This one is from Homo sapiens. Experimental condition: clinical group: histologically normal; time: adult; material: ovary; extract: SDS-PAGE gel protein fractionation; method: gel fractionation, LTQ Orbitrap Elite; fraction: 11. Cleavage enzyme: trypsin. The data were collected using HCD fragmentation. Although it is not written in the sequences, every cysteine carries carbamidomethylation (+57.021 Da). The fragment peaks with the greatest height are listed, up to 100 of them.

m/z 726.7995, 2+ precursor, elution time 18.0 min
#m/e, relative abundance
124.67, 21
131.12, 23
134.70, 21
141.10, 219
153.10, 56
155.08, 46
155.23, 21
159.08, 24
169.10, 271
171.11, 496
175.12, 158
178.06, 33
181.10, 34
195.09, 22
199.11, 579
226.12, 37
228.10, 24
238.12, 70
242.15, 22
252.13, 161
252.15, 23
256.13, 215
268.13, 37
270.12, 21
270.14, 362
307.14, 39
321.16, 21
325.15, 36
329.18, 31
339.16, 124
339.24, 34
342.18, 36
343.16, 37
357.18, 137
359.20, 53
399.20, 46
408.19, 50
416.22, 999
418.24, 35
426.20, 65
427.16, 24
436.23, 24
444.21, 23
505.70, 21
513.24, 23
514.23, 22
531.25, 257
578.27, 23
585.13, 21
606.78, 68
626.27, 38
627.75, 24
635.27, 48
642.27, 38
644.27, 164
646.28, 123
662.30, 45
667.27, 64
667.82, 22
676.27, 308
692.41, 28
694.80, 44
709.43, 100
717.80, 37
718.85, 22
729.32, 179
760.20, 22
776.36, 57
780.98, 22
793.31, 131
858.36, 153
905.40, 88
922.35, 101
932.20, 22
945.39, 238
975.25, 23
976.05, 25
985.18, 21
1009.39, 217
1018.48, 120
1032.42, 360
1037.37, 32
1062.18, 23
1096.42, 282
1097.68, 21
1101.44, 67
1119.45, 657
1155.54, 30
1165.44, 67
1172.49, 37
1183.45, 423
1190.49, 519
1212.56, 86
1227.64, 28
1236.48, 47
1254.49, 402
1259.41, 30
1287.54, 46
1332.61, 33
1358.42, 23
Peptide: TPASSSEM(+15.99)DDGPSR (prob. 0.99)
Modified residues: oxidation on M8
Theoretical neutral mass: 1451.5835 Da
Precursor error: +0.7 ppm
Bonds covered: 11 of 13
Source protein: Probable ATP-dependent RNA helicase DDX4 (DDX4, Q9NQI0)
Protein positions: 37-50
Taxon: Homo sapiens
Precursor neutral mass: 1451.584 Da
Order not shown by the fragments: S6-E7, P12-S13
Fragment ions:
y4	416.22
y11-CH4SO	1119.45
b2	199.11
y12-CH4SO	1190.49
a2	171.11
y11	1183.45
y12	1254.49
b3	270.14
y10-CH4SO	1032.42
y13^2+	676.27
y10	1096.42
PA internal	169.10
y5	531.25
y9-CH4SO	945.39
PA-CO internal	141.10
y9	1009.39
PAS internal	256.13
y7-CH4SO	729.32
y13-CH4SO^2+	644.27
b3-H2O	252.13
y1	175.12
y8-CH4SO	858.36
b4	357.18
y7	793.31
b4-H2O	339.16
y6	646.28
PAS-H2O internal	238.12
y11-H2O	1165.44
b5-H2O	426.20
y13-H2O^2+	667.27
y3	359.20
y12-H2O	1236.48
y13-CH4SO	1287.54
GP internal	155.08
y4-NH3	399.20
parent-CH4SO^2+	694.80
b7-H2O	642.27
parent-H2O^2+	717.80
PASS internal	343.16
y3-NH3	342.18
b2-H2O	181.10
b10	1037.37
a4	329.18
y12^2+	627.75
AS internal	159.08
b5	444.21
y5-H2O	513.24
y5-NH3	514.23
a3	242.15